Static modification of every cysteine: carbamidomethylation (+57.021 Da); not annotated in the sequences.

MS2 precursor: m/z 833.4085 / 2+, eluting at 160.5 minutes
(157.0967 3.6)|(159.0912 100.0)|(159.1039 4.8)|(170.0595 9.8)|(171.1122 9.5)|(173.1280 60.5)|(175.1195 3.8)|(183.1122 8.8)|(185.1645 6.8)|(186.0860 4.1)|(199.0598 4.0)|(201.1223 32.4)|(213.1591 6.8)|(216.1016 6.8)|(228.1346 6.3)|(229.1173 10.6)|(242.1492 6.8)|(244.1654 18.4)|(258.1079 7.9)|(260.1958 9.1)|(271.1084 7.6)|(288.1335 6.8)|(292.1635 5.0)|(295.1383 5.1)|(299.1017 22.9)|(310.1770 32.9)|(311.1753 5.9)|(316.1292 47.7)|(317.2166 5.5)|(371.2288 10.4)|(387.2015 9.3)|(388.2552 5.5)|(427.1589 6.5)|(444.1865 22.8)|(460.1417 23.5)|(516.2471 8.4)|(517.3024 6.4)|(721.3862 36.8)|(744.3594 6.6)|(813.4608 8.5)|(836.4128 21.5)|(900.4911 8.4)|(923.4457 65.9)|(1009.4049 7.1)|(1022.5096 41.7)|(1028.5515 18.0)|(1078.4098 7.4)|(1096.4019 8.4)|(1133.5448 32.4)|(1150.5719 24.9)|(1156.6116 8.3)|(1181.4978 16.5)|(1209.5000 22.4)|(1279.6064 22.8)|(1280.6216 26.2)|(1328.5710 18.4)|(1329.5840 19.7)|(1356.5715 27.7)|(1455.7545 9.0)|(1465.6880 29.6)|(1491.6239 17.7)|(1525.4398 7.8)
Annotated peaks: 159.0912 W immonium; 923.4457 y_8; 173.1280 a_2; 316.1292 int. WE; 1022.5096 y_9; 721.3862 y_6; 1133.5448 y_10-NH3; 201.1223 b_2; 1465.6880 y_12; 1150.5719 y_10; 444.1865 int. WEQ; 1279.6064 y_11; 836.4128 y_7; 371.2288 y_3-NH3; 387.2015 b_3; 260.1958 y_2; 183.1122 b_2-H2O; 516.2471 b_4; 258.1079 int. EQ; 288.1335 int. WE-CO; 242.1492 int. QI; 517.3024 y_4; 228.1346 int. QV; 388.2552 y_3
Call: TVWEQVSDGFEQIK (0.99)
Mods: none
Molecular formula: C75H112N18O25
Share of listed intensity explained: 59%
Backbone bonds with an ion: 10 of 13
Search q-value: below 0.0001
Taxon: Pseudomonas aeruginosa
Residues the ladder does not order: T1-V2, G9-F10, I13-K14

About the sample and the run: Material from Pseudomonas aeruginosa PAO1 was analysed. Experimental condition: material: cells; medium: M9 minimal medium; time: 16 h (mid-log phase). Cleaved with trypsin. Spectrometer: Q Exactive.